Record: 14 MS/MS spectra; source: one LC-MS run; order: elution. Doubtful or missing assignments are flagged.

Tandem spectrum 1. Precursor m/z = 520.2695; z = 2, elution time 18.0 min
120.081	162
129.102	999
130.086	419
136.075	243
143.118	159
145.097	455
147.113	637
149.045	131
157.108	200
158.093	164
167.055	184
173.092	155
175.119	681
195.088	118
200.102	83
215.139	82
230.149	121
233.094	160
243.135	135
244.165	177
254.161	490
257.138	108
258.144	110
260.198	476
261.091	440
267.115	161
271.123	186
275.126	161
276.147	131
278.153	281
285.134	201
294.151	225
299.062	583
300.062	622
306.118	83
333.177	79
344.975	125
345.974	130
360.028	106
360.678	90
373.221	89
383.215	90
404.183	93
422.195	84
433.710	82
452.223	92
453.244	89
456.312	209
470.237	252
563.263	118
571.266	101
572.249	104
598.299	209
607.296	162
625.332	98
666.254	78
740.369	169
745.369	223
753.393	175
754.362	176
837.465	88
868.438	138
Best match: TAIFHHGEK (0.95)
Chemical formula: C47H70N14O13; Error: -0.2 ppm; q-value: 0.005; Protein match: DUF2526 family protein (PMI0165, B4EUA3); Observed mass: 1038.524 Da; Stretches of unproven order: T1-A2, G7-E8
Ions assigned: y_1-H2O (129.10), y_1 (147.11), a_2 (145.10), y_1-NH3 (130.09), y_4 (470.24), y_6 (754.36), immonium F (120.08), y_5 (607.30), b_2 (173.09), y_2-H2O (258.14), y_4-H2O (452.22), FHH internal (422.20), y_3 (333.18)

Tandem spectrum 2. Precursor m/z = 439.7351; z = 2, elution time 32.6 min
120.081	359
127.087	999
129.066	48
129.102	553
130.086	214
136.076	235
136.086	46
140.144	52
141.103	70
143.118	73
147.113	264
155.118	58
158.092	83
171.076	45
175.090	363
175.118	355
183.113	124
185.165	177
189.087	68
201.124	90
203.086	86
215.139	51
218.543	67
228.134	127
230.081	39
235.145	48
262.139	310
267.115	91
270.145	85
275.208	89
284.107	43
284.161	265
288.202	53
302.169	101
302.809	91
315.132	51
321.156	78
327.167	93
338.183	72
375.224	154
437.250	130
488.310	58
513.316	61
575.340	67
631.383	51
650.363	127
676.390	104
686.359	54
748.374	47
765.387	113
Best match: AMTSLIDK (0.95)
Chemical formula: C37H67N9O13S; Error: -2.6 ppm; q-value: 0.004; Protein match: Flagellum-specific ATP synthase (fliI, B4EYL8); Observed mass: 877.456 Da; Stretches of unproven order: A1-M2
Ions assigned: y_1-H2O (129.10), a_2 (175.09), y_2 (262.14), TSL-H2O internal (284.16), y_1 (147.11), y_1-NH3 (130.09), y_3 (375.22), y_6 (676.39), TSL internal (302.17), b_2 (203.09), y_5 (575.34), y_4 (488.31)

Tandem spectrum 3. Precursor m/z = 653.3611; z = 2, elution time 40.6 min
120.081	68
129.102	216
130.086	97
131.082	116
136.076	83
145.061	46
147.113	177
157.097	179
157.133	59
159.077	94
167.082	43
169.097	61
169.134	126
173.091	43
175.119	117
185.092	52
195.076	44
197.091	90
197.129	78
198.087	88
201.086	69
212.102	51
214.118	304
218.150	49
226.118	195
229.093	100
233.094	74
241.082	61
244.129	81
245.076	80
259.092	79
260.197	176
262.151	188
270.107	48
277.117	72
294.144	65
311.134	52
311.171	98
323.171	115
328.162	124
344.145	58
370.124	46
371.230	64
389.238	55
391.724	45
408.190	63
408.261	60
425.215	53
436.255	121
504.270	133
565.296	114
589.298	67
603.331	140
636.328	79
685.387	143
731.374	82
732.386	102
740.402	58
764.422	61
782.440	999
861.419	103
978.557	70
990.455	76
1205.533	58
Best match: not identified
Observed mass: 1304.708 Da
A peptide near this m/z would explain some peaks: VGSAEEEVDELK (2+), giving y_1 (147.11), b_2 (157.10), b_3 (244.13), y_2 (260.20), y_3 (389.24), y_4 (504.27), y_5 (603.33), y_7 (861.42)

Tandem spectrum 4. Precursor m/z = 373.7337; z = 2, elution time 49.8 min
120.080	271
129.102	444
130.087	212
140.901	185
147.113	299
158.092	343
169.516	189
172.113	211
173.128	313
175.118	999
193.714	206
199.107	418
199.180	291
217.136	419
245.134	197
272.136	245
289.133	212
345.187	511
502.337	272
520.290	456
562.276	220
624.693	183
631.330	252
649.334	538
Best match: none found
Observed mass: 745.453 Da

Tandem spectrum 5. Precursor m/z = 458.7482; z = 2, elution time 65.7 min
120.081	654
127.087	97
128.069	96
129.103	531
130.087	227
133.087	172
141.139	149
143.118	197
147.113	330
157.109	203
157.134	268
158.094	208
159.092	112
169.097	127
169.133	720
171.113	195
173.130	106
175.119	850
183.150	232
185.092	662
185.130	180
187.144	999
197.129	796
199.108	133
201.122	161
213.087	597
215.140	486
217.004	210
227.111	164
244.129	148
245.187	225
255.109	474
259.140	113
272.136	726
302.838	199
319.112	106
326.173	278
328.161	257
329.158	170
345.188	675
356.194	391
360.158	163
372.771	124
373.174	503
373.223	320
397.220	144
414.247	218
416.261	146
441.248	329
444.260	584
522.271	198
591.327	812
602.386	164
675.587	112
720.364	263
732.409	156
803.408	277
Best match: none found
Observed mass: 915.482 Da

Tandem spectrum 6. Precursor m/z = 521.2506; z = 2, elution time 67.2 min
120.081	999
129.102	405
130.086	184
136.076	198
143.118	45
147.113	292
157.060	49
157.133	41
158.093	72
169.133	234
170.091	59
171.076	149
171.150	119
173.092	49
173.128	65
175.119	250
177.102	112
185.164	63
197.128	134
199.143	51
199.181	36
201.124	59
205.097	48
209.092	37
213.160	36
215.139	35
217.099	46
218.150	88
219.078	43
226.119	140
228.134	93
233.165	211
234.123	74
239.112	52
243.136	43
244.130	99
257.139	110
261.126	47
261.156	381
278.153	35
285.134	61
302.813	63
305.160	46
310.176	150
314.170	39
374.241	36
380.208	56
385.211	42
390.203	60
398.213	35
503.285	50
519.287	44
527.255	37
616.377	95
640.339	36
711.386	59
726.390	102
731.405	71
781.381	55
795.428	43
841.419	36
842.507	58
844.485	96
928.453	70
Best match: unidentified
Observed mass: 1040.487 Da

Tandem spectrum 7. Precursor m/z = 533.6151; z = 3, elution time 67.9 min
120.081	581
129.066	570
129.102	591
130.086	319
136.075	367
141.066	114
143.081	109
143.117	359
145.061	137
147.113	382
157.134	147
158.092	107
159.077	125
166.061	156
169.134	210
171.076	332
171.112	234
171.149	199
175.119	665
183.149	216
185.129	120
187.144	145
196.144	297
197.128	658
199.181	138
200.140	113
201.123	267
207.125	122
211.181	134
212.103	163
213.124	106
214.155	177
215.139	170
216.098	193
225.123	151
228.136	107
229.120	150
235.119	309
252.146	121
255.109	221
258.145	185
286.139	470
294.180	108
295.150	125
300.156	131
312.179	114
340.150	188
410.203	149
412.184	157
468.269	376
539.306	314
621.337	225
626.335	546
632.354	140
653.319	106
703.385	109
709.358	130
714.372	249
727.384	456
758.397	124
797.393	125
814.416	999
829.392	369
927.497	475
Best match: not identified
Observed mass: 1597.823 Da

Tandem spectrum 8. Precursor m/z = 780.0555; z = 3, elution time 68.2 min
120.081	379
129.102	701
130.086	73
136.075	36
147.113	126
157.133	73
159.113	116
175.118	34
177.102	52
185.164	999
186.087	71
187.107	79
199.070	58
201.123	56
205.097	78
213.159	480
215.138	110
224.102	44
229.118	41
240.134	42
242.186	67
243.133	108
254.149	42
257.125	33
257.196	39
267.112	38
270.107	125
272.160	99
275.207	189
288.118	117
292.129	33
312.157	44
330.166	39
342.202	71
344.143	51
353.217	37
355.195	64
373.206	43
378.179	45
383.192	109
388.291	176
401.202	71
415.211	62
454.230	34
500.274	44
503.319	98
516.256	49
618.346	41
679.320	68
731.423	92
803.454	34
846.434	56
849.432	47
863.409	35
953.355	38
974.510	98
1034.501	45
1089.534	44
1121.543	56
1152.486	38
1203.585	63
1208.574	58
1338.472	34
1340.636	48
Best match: not identified
Observed mass: 2337.145 Da

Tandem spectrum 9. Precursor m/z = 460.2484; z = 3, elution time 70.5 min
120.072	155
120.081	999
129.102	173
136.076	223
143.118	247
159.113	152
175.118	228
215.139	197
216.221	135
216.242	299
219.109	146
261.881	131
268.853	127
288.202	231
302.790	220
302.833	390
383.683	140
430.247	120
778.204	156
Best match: unassigned
Observed mass: 1377.723 Da

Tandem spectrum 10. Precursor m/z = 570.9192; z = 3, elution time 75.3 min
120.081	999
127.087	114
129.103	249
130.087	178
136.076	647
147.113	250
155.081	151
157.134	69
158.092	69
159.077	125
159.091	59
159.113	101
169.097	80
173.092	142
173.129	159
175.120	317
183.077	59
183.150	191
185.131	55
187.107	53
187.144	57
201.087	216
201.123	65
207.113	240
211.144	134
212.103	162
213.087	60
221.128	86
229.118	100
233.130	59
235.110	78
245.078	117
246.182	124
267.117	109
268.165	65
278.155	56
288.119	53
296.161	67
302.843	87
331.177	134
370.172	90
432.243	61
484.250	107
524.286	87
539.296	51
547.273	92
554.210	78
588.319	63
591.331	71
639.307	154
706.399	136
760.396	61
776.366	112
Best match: none found
Observed mass: 1709.736 Da

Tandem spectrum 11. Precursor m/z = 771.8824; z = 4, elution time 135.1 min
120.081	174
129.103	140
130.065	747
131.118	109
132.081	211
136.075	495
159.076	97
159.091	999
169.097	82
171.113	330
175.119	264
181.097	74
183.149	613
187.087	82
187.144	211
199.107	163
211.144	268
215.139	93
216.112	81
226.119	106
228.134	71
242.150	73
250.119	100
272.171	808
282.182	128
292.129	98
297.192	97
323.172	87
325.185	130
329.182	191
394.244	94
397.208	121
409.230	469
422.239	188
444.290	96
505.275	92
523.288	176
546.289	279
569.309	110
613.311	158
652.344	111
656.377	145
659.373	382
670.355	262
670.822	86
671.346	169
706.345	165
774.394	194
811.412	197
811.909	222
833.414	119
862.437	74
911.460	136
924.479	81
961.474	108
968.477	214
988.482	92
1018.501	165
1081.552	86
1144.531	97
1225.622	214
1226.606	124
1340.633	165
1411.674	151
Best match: no peptide assigned
Observed mass: 3083.500 Da

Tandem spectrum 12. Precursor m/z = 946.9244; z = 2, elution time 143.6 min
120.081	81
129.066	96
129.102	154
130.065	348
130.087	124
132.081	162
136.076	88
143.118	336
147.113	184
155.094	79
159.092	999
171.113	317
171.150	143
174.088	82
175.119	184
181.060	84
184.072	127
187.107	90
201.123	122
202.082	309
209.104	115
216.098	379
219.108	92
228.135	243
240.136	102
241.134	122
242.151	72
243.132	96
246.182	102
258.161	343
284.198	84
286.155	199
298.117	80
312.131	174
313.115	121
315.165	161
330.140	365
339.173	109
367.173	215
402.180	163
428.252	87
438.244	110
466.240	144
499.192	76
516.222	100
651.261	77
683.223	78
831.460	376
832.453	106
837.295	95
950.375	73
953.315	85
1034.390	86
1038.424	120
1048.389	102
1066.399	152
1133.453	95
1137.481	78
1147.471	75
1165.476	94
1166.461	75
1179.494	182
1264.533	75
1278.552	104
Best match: unknown
Observed mass: 1891.834 Da

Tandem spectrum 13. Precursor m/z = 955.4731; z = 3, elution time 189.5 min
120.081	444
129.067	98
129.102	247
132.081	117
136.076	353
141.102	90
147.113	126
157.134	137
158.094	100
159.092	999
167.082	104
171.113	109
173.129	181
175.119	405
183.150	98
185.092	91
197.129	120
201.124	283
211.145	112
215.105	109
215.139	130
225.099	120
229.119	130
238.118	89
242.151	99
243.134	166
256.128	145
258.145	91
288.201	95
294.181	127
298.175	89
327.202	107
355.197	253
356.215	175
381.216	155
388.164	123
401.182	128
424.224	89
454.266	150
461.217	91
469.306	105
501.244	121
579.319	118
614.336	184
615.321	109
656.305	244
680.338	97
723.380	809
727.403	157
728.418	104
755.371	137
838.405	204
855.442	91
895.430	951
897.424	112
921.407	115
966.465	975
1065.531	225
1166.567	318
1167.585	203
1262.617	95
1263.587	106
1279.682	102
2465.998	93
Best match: no peptide assigned
Observed mass: 2863.397 Da

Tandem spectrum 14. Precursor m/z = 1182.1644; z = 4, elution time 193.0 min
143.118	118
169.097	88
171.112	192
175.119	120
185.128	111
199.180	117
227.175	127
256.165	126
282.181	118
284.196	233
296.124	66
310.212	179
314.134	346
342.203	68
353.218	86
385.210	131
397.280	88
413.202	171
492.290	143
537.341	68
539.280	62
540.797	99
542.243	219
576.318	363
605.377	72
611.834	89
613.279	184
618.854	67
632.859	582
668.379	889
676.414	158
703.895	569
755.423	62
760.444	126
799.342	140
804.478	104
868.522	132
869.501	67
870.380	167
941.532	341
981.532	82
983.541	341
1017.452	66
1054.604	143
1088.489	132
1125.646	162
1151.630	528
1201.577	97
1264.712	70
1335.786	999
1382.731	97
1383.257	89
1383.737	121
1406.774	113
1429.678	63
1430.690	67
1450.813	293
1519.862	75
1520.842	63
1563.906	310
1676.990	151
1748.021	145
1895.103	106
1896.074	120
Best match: unassigned
Observed mass: 4724.628 Da

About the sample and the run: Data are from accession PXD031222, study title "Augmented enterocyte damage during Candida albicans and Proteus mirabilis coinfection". The study's record names Candida albicans and Proteus mirabilis HI4320. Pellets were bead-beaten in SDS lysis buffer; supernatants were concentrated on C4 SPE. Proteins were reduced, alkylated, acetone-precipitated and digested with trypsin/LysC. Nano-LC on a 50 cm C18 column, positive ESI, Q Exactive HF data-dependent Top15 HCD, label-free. Sample details: strain: HI4320; medium: KBM cell culture medium; treatment: none (unconditioned medium); time: 5 h. Digestion: trypsin. Spectra from Q Exactive HF.